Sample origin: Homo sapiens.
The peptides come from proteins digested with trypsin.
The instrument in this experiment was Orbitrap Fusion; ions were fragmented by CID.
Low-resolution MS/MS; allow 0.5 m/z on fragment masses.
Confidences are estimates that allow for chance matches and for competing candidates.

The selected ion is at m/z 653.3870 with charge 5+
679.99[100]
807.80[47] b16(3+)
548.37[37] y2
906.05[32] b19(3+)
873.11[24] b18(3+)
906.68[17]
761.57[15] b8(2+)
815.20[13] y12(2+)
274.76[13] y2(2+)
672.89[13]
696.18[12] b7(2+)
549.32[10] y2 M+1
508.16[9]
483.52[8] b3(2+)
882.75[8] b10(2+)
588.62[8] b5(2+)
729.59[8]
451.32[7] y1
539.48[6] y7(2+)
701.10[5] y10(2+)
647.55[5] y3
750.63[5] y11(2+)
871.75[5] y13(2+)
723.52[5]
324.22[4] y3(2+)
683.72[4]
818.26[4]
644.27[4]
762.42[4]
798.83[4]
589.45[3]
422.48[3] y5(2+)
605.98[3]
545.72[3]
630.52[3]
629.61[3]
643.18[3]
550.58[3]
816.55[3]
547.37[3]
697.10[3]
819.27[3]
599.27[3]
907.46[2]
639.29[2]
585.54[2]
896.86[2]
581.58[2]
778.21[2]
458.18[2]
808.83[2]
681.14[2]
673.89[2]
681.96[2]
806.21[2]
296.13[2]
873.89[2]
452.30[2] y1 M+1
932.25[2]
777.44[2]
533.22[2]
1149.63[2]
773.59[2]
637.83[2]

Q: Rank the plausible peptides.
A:
#1 (tmtpro)-LDK(tmtpro)PLTNMLEVVSHPHPVVPK(tmtpro) | 99%

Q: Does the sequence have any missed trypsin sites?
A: The peptide contains none.